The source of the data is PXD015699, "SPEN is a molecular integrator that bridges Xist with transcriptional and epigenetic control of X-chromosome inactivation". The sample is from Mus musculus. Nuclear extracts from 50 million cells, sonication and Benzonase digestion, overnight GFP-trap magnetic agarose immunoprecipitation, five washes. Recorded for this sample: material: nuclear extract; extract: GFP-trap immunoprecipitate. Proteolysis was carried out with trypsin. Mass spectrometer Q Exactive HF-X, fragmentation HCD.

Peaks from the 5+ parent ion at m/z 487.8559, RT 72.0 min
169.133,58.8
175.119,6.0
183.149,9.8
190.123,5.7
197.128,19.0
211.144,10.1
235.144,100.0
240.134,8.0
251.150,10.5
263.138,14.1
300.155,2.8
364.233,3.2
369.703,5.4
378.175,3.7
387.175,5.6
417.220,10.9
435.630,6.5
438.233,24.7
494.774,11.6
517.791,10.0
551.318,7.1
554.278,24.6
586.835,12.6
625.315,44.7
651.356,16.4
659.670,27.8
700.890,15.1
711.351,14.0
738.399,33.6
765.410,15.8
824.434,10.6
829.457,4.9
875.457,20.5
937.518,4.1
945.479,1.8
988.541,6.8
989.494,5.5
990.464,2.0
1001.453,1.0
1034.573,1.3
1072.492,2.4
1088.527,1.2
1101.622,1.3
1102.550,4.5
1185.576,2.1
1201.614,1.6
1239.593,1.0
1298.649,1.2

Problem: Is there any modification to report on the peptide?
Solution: No, none to report.

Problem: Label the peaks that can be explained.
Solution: 169.133 (internal VP-CO), 175.119 (y(1)), 197.128 (internal VP), 235.144 (a(2)), 251.150 (internal LH), 263.138 (b(2)), 300.155 (internal VEA), 364.233 (internal LLH), 369.703 (y(6)++), 417.220 (y(3)), 438.233 (y(7)++), 494.774 (y(8)++), 551.318 (y(9)++), 554.278 (y(4)), 586.835 (y(10)++), 625.315 (y(5)), 651.356 (y(11)++), 659.670 (y(17)+++), 700.890 (y(12)++), 738.399 (y(6)), 765.410 (y(13)++), 829.457 (y(14)++), 875.457 (y(7)), 945.479 (y(16)++), 988.541 (y(8)), 1101.622 (y(9))

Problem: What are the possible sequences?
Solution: {"YVPVSCEKEVEALLHLAHQNR": "near certain, 99%"}

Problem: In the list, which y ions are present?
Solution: y1, y3, y4, y5, y6, y7, y8, y9, y10, y11, y12, y13, y14, y16 and y17.

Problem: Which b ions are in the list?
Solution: b2.

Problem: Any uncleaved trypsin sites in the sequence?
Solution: 1, after K8.